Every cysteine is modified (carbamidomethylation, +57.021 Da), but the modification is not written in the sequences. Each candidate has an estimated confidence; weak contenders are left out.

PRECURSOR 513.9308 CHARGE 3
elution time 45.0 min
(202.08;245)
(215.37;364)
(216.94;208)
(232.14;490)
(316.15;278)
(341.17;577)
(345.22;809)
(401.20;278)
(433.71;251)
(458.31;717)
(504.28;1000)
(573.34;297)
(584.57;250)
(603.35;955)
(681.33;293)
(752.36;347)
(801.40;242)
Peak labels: y2 232.14 | b2 316.15 | b5++ 341.17 | y3 345.22 | b7++ 433.71 | y4 458.31 | y5 573.34 | b5 681.33 | b6 752.36
Match: K[Lactyl]DLHDANTDLIGR [fairly confident]
PTMs: lactylation on K1 | Chemical formula: C64H106N20O24 | Mass error: +1.1 ppm | From protein: Monocarboxylate transporter 1 (SLC16A1, P53985) | Location: 224-236 | Residues the ladder does not order: K1-D2, L3-D5, G12-R13

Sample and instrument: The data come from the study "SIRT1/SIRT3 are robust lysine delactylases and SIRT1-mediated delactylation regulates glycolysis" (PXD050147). Sample source (organism): Homo sapiens. Recorded for this sample: strain: HepG2; material: cells; health: hepatoblastoma; genotype: SIRT1 knockout; extract: lysine lactylation peptide enrichment (pan anti-Kla). Peptides were generated by digestion with trypsin. The instrument in this experiment was Q Exactive HF; ions were fragmented by HCD.